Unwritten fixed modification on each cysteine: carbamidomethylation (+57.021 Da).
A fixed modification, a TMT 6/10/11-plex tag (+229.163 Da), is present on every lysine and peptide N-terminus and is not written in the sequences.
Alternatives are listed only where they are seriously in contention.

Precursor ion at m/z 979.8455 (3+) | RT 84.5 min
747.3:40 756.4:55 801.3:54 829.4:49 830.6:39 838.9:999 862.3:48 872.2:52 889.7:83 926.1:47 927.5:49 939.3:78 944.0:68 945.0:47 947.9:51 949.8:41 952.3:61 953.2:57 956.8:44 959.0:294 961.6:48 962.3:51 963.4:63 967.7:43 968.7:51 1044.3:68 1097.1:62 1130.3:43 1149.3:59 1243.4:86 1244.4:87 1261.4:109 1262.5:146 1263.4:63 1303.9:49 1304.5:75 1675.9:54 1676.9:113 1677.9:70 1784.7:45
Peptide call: TPQTVAGYTIPPGHQVCVSPTVNQR via the M+1 peak (about even) / TPQTVAGYTIPPGHQVCVSPTVN[Deamidated]QR (less likely) / TPQTVAGYTIPPGHQ[Deamidated]VCVSPTVNQR (less likely)
Precursor neutral mass: 2936.515 Da (M+1 peak)
Peak labels under the best match: 756.4 b5 | 801.3 y7 | 829.4 y15-H2O²⁺ | 838.9 y15²⁺ | 889.7 b15²⁺ | 939.3 b16²⁺ | 1243.4 b10-H2O | 1244.4 b10-NH3 | 1261.4 b10 | 1303.9 y24²⁺ | 1675.9 y15

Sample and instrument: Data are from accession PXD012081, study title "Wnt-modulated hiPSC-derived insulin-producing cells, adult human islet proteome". Sample: Homo sapiens. The sample: run type: fraction series; material: hiPSC-derived pancreatic endocrine cells and adult pancreatic islets (mixed in TMT pool); extract: basic pH reversed-phase peptide fraction. Enzyme: trypsin. The instrument was Orbitrap Fusion, and the fragmentation method was CID. Fragment masses are of low resolution, good to about 0.5 m/z.